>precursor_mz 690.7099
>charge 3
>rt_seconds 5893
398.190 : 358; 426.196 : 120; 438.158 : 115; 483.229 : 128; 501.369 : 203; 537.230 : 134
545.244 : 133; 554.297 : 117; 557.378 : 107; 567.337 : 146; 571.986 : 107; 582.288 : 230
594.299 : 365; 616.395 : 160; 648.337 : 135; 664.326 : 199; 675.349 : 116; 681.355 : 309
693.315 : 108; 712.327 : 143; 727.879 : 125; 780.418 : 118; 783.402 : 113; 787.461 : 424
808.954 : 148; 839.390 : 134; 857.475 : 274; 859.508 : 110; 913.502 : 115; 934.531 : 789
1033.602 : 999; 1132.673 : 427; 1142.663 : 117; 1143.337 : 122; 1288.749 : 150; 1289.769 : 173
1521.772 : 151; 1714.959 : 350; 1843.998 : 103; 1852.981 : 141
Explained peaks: 501.37 (y4), 616.40 (y5 +D), 787.46 (y7 +GN), 934.53 (y8 +F), 1033.60 (y9 +V), 1132.67 (y10 +V), 1288.75 (y12 +GV), 808.95 (y15^2+ +DNV), 857.48 (y16^2+ +P), 571.99 (y16^3+), 839.39 (b8), 913.50 (y17-NH3^2+), 426.20 (internal PDNV), 582.29 (internal PDNVGV)
Likeliest peptide: NLEPDNVGVVVFGNDKLIK (near certain)
Modifications: none; Bonds covered: 10 of 18; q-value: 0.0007; Taxon: Homo sapiens

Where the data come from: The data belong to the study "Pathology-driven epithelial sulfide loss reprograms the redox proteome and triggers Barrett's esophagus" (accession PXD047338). The sample was taken from Homo sapiens. Sample conditions: material: esophageal biopsy. Proteins were cut into peptides with trypsin. Data acquired on timsTOF Pro 2.